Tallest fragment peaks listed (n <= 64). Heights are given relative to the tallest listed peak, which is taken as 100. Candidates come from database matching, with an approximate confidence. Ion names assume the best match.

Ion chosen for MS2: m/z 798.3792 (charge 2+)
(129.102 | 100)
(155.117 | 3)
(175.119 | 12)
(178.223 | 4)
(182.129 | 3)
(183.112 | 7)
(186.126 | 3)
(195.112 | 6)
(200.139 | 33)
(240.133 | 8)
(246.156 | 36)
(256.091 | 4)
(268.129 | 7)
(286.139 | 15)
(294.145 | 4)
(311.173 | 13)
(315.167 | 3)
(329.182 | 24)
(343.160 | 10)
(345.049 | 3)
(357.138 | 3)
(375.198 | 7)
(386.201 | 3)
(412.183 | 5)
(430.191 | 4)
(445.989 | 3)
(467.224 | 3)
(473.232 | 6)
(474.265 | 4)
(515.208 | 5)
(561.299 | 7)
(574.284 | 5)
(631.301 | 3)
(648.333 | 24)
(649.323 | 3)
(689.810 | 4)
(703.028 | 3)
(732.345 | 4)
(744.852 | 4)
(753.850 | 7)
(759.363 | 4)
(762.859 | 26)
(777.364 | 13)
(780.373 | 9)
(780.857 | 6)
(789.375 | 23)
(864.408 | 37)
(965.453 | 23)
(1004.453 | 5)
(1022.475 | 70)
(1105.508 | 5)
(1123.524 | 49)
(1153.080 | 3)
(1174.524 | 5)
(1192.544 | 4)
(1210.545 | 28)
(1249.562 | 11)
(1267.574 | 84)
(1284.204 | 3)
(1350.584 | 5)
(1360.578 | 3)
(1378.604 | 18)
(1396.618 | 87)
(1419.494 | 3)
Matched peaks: y1 175.119, y2 246.156, y3 375.198, y4 474.265, y5 561.299, y6 648.333, y7 777.364, y8 864.408, y9 965.453, y10 1022.475, y11 1123.524, y12 1210.545, y13 1267.574, y14 1396.618, y15²⁺ 762.859, b2 200.139, b3 329.182, b4 386.201, b5 473.232, b6 574.284, b7 631.301, b8 732.345, b14 1350.584, y7-H2O 759.363, y10-H2O 1004.453, y11-H2O 1105.508, y12-H2O 1192.544, y13-H2O 1249.562, y14-H2O 1378.604, y14-H2O²⁺ 689.810, y15-H2O²⁺ 753.850, b2-H2O 182.129, b2-NH3 183.112, b3-H2O 311.173, prec-H2O²⁺ 789.375, int(KEG) 315.167
Putative peptide: AKEGSTGTSESSVEAR
Confidence: secure, 99%
Mods: none
Calculated mass: 1594.7435 Da
Precursor mass error: +0.2 ppm
Explained intensity: 75%

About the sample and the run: Experimental condition: run type: standard. MS2 fragmentation method: HCD. Origin: chemical peptide synthesis.